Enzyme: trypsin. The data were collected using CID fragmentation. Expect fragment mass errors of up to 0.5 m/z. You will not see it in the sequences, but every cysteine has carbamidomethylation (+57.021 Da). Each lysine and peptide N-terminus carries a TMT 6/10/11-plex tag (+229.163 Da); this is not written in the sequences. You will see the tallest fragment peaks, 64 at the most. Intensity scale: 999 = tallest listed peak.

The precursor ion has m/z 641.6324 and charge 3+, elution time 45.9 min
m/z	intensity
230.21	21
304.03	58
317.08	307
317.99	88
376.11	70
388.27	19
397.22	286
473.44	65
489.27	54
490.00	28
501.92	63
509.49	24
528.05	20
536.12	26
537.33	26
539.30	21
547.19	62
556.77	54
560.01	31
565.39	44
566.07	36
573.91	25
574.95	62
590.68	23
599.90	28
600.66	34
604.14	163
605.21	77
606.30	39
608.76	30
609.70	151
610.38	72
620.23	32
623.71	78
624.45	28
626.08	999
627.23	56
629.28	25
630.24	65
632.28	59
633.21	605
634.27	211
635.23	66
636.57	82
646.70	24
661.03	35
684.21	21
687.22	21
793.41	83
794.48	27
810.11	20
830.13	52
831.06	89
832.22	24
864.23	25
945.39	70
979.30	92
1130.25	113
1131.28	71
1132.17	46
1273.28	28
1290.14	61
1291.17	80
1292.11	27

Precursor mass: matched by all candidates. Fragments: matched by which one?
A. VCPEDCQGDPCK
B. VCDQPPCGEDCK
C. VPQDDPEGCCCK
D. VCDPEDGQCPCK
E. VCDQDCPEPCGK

Answer: D
Match counts for b and y ions: 9 for A, 4 for B, 2 for C, 14 for D and 3 for E.

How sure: 0.99
Fragment matches:
376.11	y1 +K
536.12	y2 +C
633.21	y3 +P
317.08	y3²⁺
793.41	y4 +C
397.22	y4²⁺
547.19	y7²⁺ +DGQ
489.27	b2 +VC
604.14	b3 +D
830.13	b5 +PE
945.39	b6 +D
1130.25	b8 +GQ
636.57	b9-H2O²⁺
605.21	b3 isotope
634.27	y3 isotope
794.48	y4 isotope
1131.28	b8 isotope